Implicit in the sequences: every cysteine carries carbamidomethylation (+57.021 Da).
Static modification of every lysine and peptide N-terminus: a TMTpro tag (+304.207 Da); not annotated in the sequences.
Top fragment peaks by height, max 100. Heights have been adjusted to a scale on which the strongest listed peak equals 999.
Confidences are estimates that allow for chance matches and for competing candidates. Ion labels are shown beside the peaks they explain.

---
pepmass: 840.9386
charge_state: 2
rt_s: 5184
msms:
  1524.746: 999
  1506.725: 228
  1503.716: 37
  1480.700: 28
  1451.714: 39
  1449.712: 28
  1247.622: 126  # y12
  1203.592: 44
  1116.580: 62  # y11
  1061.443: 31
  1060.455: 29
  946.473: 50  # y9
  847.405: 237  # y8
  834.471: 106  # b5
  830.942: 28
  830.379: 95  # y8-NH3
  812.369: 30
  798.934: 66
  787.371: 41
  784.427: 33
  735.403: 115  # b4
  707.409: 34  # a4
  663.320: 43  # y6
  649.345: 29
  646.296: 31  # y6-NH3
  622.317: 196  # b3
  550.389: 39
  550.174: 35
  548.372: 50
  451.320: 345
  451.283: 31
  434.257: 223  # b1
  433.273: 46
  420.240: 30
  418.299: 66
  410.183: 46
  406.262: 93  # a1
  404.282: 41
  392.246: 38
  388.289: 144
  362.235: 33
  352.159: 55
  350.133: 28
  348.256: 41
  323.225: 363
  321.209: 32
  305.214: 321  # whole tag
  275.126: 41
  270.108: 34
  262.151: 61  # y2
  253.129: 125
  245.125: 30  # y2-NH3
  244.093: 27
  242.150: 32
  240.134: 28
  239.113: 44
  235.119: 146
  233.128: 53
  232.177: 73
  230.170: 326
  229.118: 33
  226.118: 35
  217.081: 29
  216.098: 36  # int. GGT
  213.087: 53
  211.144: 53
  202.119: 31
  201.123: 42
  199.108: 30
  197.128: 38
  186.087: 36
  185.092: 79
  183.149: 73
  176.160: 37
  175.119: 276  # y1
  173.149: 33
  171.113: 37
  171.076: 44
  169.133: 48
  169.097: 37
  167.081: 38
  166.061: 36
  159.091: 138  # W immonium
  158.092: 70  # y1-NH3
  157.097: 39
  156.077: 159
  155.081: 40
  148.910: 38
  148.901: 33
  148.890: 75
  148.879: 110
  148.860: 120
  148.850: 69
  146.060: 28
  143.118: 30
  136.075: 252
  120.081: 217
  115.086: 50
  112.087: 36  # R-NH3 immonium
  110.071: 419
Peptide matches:
* EMGIVPSWGGTSR: 0.99
PTMs: only the fixed ones
Molecular formula: C67[13C]7H118N18[15N]2O22S
Calculated monoisotopic mass: 1679.8626 Da
Mass error: +0.0 ppm
Explained intensity: 26%
Bonds covered: 8 of 12
From protein: Ethylmalonyl-CoA decarboxylase (Echdc1, Q9D9V3)
Species: Mus musculus
Measured neutral mass: 1679.863 Da

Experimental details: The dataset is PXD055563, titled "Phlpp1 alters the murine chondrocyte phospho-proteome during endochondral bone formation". The sample was obtained from Mus musculus. The sample: material: chondrocytes; extract: total protein (unenriched); fraction: 08. The proteins had been digested by trypsin. Note that the instrument was Orbitrap Fusion Lumos.